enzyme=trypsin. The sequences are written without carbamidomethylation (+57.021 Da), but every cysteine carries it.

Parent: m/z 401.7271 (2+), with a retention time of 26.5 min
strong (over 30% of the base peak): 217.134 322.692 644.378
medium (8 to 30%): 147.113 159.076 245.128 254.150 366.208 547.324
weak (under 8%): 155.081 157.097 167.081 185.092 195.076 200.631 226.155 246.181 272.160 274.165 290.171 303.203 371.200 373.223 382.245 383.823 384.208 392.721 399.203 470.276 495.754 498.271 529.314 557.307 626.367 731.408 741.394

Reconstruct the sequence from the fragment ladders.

A precursor at m/z 401.7271 with charge 2+ means a neutral mass of 801.440 Da.

Reading the y ions from the C-terminus, with water plus a proton (19.018) as the start:
y1 147.113: +128.095 = K
y2 246.181: +99.068 = V
y3 303.203: +57.022 = G
y5 547.324: +244.121 = a gap consistent with F + P, or L/I + M
y6 644.378: +97.054 = P
y7 731.408: +87.030 = S
Going from the last y ion to the whole peptide (MH+): 71.04 = A

Result: ASP{244.121}GVK, incomplete where a mass is shown.

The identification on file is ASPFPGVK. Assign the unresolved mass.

244.121: FP, 244.121 by calculation
Whole peptide: calculated 801.438 Da, measured 801.440.

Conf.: near certain
Matched peaks: {"y1": 147.113, "y2": 246.181, "y3": 303.203, "y4^2": 200.631, "y5": 547.324, "y5^2": 274.165, "y6": 644.378, "y6^2": 322.692, "y7": 731.408, "y7^2": 366.208, "b2": 159.076, "y4-H2O": 382.245, "prec-H2O^2": 392.721, "internal-PG": 155.081, "internal-GV": 157.097, "internal-SP-H2O": 167.081, "internal-SP": 185.092, "internal-PF-CO": 217.134, "internal-PF": 245.128, "internal-PGV": 254.150, "internal-PFPG": 399.203, "internal-PFPGV": 498.271}